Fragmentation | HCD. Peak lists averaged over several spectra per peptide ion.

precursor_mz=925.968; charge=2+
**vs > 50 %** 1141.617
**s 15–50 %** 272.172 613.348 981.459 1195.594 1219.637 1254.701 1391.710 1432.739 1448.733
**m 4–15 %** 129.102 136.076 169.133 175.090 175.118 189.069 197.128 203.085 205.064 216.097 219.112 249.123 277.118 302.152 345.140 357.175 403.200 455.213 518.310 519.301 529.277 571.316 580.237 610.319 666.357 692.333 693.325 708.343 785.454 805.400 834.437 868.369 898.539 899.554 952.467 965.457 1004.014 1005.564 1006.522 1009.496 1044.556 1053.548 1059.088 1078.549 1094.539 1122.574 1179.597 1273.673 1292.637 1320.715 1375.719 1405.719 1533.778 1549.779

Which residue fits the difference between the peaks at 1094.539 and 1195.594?
gap=101.055; residue=threonine (T); residue mass=101.048

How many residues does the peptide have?
The peptide is 16 residues long.

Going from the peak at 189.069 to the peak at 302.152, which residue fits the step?
With a residue mass of 113.084, leucine or isoleucine (L/I) matches the gap of 113.083.

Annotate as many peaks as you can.
175.118 = y1 +R, 272.172 = y2 +P, 708.343 = y5 +WSF[Oxidation], 868.369 = y6 +C[Carbamidomethyl], 981.459 = y7 +L, 1094.539 = y8 +I, 1195.594 = y9 +T, 1391.710 = y11 +PV, 1448.733 = y12 +G, 1549.779 = y13 +T, 189.069 = b2 +GM, 302.152 = b3 +L, 403.200 = b4 +T

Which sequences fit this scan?
* GMLTGPVTILC[Carbamidomethyl]WSF[Oxidation]PR	0.99

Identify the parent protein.
5-methyltetrahydropteroyltriglutamate--homocysteine methyltransferase (metE, P25665), residues 550 to 565.

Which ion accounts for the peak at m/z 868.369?
What appears at m/z 868.369 is y6, namely the last 6 residues (CWSFPR), charge 1+.